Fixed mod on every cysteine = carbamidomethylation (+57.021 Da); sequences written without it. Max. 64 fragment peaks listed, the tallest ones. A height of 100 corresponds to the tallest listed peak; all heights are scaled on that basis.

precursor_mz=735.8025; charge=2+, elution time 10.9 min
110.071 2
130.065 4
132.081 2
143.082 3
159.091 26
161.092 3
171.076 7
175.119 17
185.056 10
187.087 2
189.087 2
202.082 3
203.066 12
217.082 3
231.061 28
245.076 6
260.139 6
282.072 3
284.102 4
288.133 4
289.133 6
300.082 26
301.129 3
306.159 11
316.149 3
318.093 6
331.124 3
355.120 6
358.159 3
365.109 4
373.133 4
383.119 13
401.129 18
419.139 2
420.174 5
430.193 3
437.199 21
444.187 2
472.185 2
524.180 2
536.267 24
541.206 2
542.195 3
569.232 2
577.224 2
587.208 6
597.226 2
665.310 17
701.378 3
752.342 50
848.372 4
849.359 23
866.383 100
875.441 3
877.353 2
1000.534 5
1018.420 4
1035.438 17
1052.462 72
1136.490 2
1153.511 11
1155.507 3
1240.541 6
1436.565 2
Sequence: DDSTWNSEVMMR
Chance of being right: 99%
Other contenders: none in contention
PTMs: none
Mass error: -0.7 ppm
Bond coverage: 10 of 11
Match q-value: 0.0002
Precursor neutral mass: 1469.590 Da
Residues whose order the peaks leave open: none
Assigned peaks:
* 159.091 = imm(W)
* 161.092 = int. ST-CO
* 171.076 = int. ST-H2O
* 175.119 = y1
* 189.087 = int. ST
* 202.082 = int. NS
* 203.066 = a2
* 217.082 = int. SE
* 231.061 = b2
* 260.139 = int. TW-CO
* 288.133 = int. TW
* 289.133 = y2-NH3
* 300.082 = b3-H2O
* 301.129 = int. WN
* 306.159 = y2
* 316.149 = int. SEV
* 318.093 = b3
* 331.124 = int. NSE
* 401.129 = b4-H2O
* 419.139 = b4
* 420.174 = y3-NH3
* 430.193 = int. NSEV
* 437.199 = y3
* 536.267 = y4
* 587.208 = b5-H2O
* 665.310 = y5
* 752.342 = y6
* 848.372 = y7-H2O
* 849.359 = y7-NH3
* 866.383 = y7
* 1035.438 = y8-NH3
* 1052.462 = y8
* 1136.490 = y9-NH3
* 1153.511 = y9
* 1240.541 = y10

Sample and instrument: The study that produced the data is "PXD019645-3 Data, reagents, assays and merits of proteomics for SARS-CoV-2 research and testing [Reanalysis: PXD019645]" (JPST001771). Conditions of this sample: material: cells. Protein cleavage by trypsin. The instrument used was Orbitrap Fusion Lumos.